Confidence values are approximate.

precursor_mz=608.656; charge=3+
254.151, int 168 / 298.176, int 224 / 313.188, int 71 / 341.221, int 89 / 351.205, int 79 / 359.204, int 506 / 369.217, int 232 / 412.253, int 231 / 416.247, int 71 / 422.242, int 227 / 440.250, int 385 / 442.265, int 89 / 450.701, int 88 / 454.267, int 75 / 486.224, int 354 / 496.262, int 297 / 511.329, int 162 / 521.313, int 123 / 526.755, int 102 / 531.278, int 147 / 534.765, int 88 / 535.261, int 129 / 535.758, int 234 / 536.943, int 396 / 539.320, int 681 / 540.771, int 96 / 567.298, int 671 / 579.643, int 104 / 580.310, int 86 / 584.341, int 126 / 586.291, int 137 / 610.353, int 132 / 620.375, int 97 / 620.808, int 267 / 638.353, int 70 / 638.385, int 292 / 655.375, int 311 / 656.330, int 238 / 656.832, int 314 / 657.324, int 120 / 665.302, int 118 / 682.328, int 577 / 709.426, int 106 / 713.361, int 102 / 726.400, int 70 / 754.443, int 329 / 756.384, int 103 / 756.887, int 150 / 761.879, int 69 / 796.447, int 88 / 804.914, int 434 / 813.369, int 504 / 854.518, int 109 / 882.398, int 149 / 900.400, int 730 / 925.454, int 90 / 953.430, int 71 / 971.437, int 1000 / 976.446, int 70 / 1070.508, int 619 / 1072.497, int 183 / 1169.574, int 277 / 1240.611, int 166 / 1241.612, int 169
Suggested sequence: SKPSIAAVVASMDAHPSR, 99%
Modified residues: none
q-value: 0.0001
Order not fixed by the main ion series: S4-I5, P16-R18
Explained peaks: 298.176 int(PSI), 313.188 b3, 341.221 int(AAVV), 359.204 y3, 369.217 b8-NH3++, 440.250 int(PSIAA), 450.701 y8++, 454.267 b10-NH3++, 486.224 y9++, 496.262 y4, 526.755 y10-H2O++, 535.758 y10++, 536.943 y16+++, 539.320 int(PSIAAV), 567.298 y5, 579.643 y17+++, 584.341 b6, 620.808 y12++, 638.353 b7-NH3, 655.375 b7, 656.330 y13++, 656.832 y13++ 13C, 665.302 y6-NH3, 682.328 y6, 754.443 b8, 756.384 y15++, 756.887 y15++ 13C, 804.914 y16++, 813.369 y7, 882.398 y8-H2O, 900.400 y8, 953.430 y9-H2O, 971.437 y9, 1070.508 y10, 1169.574 y11, 1240.611 y12, 1241.612 y12 13C

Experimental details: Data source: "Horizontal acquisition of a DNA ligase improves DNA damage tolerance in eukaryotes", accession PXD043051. Taxon: Adineta vaga. Experimental condition: material: whole animal soluble protein extract. Proteolytic enzyme: trypsin. Acquired on timsTOF Pro.